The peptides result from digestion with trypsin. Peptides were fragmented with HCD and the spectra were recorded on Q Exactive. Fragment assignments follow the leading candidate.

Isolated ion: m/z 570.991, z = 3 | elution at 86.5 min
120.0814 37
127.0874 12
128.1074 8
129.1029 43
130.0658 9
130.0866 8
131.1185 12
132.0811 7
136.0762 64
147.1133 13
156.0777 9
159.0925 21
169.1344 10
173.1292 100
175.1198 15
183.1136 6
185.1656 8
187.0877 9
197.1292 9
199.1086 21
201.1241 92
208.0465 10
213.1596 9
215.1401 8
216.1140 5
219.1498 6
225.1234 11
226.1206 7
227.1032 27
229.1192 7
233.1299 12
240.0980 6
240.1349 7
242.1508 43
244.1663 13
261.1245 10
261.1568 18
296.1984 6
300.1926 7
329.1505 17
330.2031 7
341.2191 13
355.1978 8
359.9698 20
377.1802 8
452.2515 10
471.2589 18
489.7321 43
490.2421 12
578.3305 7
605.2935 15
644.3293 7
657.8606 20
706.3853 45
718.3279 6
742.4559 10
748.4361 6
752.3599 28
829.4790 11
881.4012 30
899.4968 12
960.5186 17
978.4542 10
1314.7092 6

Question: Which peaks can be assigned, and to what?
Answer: 147.1133 is y(1); 261.1568 is y(2); 578.3305 is y(5); 748.4361 is y(7); 960.5186 is y(9); 1314.7092 is y(12); 657.8606 is y(12)^2; 706.3853 is y(13)^2; 471.2589 is y(13)^3; 201.1241 is b(2); 300.1926 is b(3); 129.1029 is y(1)-H2O; 130.0866 is y(1)-NH3; 183.1136 is b(2)-H2O; 173.1292 is a(2); 355.1978 is internal PEK; 452.2515 is internal PPEK; 120.0814 is immonium F

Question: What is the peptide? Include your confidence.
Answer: SIVPPEKPDGLGFINK, high, 99%